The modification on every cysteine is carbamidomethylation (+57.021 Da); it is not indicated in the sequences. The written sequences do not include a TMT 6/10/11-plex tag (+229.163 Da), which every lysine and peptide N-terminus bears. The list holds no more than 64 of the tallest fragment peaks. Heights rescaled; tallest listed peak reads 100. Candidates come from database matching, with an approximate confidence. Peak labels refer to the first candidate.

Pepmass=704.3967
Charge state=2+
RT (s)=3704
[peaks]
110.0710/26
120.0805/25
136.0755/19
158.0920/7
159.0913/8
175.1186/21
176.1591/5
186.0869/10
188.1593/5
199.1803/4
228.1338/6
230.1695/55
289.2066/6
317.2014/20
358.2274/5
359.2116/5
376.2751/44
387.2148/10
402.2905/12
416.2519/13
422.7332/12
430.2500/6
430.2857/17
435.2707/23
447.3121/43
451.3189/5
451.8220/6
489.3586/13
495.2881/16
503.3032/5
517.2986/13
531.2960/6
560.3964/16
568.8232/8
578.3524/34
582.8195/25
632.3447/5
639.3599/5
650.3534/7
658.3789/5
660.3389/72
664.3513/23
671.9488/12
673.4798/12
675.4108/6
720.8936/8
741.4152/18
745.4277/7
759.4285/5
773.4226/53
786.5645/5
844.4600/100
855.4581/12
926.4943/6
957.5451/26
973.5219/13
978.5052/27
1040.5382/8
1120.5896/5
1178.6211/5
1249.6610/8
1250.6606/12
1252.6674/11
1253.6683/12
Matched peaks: imm F = 120.0805, y1-NH3 = 158.0920, y1 = 175.1186, intact tag = 230.1695, a1 = 289.2066, b1 = 317.2014, a2 = 402.2905, b2 = 430.2857, y3 = 435.2707, y5-NH3 = 632.3447, b4 = 658.3789, b5-H2O = 741.4152, b5 = 759.4285, b7 = 973.5219, y8 = 978.5052, b8 = 1120.5896
Assignment: SIPMTVDFIR
How sure: near certain
Competing matches: -
Modified residues: only the fixed ones; Elemental formula: C61[13C]4H107N14[15N]O17S; Precursor mass error: -0.4 ppm; Cleavages seen: 7 of 9; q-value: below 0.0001; Protein: Hypoxanthine-guanine phosphoribosyltransferase (Hprt1, P00493); Organism: Mus musculus; Stretches of unproven order: P3-M4, V6-D7

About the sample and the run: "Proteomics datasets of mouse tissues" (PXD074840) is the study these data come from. This sample is of Mus musculus origin. Experimental condition: strain: C57BL/6N; sex: male and female mixed in TMT set. Cleavage enzyme: trypsin. Acquisition details: instrument Orbitrap Exploris 240, fragmentation HCD.